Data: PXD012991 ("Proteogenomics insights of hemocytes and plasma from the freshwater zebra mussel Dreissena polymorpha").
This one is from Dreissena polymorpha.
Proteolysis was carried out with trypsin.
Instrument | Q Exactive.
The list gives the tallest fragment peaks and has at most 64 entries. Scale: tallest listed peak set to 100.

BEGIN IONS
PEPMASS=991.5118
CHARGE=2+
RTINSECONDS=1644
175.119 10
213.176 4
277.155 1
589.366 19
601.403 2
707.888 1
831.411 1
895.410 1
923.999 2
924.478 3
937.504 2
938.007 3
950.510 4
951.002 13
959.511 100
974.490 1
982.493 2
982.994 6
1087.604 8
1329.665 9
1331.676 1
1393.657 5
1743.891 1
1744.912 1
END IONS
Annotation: y1 at 175.119 | b2 at 277.155 | y5 at 589.366 | b7-CH4SO at 831.411 | b7 at 895.410 | parent-CH4SO++ at 959.511 | parent-NH3++ at 982.994 | y10 at 1087.604 | b12 at 1393.657
Peptide: LYNSM[+15.9949]NRPGTKDSTLIR [probable]
Formula: C83H140N26O28S
Calculated mass: 1981.0051 Da
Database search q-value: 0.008
Protein: Annexin (DPMN_098065, A0A9D4R6A9)
Protein positions: 264-280
Taxon: Dreissena polymorpha